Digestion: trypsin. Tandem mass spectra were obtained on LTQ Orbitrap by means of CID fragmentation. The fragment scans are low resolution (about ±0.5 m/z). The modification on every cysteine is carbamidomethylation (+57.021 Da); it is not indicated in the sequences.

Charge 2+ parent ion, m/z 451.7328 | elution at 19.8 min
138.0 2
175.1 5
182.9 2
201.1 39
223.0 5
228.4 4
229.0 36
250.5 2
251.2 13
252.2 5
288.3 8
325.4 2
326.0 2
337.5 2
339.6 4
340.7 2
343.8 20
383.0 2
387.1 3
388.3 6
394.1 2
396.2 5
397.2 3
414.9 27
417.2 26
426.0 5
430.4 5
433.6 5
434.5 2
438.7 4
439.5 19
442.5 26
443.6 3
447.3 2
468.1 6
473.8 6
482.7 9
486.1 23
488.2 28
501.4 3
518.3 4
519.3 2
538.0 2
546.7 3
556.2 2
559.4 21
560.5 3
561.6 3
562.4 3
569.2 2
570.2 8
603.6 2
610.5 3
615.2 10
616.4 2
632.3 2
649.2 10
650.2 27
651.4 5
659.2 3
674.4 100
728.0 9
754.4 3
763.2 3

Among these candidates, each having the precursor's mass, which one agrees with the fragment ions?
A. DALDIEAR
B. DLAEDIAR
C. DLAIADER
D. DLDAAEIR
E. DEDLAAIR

D
Tally of matched b and y ions: 6 for A, 7 for B, 7 for C, 14 for D and 6 for E.

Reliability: confident
Ion assignments: 175.1 (y_1) | 201.1 (a_2) | 229.0 (b_2) | 288.3 (y_2) | 326.0 (b_3-H2O) | 343.8 (b_3) | 414.9 (b_4) | 417.2 (y_3) | 442.5 (precursor-H2O 2+) | 468.1 (b_5-H2O) | 486.1 (b_5) | 488.2 (y_4) | 559.4 (y_5) | 560.5 (y_5 13C) | 615.2 (b_6) | 616.4 (b_6 13C) | 674.4 (y_6)